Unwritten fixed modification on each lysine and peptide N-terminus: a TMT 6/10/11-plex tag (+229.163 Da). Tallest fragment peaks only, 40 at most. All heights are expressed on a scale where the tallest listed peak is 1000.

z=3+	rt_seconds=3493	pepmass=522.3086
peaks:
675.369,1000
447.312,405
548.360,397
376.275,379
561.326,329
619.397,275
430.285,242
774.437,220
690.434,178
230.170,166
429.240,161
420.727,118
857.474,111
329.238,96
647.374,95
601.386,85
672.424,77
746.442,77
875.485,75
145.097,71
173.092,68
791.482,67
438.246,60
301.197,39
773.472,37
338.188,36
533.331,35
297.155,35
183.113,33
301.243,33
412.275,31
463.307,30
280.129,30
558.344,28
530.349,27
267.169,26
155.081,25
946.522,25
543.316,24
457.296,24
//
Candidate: VTMNVTAATAK 0.99
Mods: only the fixed ones
Elemental formula: C62[13C]8H123N15[15N]2O20S
Precursor error: -1.3 ppm
Share of listed intensity explained: 89%
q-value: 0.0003
From protein: Rhea, isoform B (rhea, Q9VSL8)
Location: 2188-2198
Taxon: Drosophila melanogaster
Neutral mass: 1563.904 Da
Stretches of unproven order: none
Peak annotations: 145.097 int TA-28 | 155.081 int TA-18 | 173.092 int TA | 230.170 whole tag | 301.197 y_4-18^2 | 301.243 a_1 | 329.238 b_1 | 376.275 y_1 | 412.275 b_2-18 | 430.285 b_2 | 447.312 y_2 | 530.349 y_3-18 | 533.331 a_3 | 543.316 b_3-18 | 548.360 y_3 | 561.326 b_3 | 601.386 y_4-18 | 619.397 y_4 | 647.374 a_4 | 672.424 y_5-18 | 675.369 b_4 | 690.434 y_5 | 746.442 a_5 | 773.472 y_6-18 | 774.437 b_5 | 791.482 y_6 | 857.474 b_6-18 | 875.485 b_6 | 946.522 b_7

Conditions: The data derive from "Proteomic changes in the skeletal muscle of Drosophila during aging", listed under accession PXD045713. The sample was prepared from Drosophila melanogaster. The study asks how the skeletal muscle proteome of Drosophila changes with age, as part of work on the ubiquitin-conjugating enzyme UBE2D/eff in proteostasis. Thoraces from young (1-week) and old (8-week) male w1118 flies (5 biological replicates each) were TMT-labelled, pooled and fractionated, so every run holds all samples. The peptides result from digestion with trypsin. Fragmentation by HCD; spectra measured on Orbitrap Fusion.